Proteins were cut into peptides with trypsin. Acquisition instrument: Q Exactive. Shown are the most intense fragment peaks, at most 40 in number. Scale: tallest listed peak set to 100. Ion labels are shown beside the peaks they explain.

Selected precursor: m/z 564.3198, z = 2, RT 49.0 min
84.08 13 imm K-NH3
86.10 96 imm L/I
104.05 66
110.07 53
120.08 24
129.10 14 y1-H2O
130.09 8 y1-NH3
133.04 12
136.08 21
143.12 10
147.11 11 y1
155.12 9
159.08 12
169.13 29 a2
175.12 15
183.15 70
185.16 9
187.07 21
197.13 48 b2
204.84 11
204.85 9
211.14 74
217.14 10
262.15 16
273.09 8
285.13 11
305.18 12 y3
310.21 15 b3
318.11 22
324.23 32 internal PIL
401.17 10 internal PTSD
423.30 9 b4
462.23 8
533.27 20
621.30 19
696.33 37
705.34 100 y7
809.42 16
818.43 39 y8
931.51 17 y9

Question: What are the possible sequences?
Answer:
* VPILPTSDASK (confident, 99%)

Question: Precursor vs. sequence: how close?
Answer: The theoretical m/z is 564.3190, which gives an error of +1.5 ppm.

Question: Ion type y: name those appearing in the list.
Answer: y1, y3, y7, y8 and y9.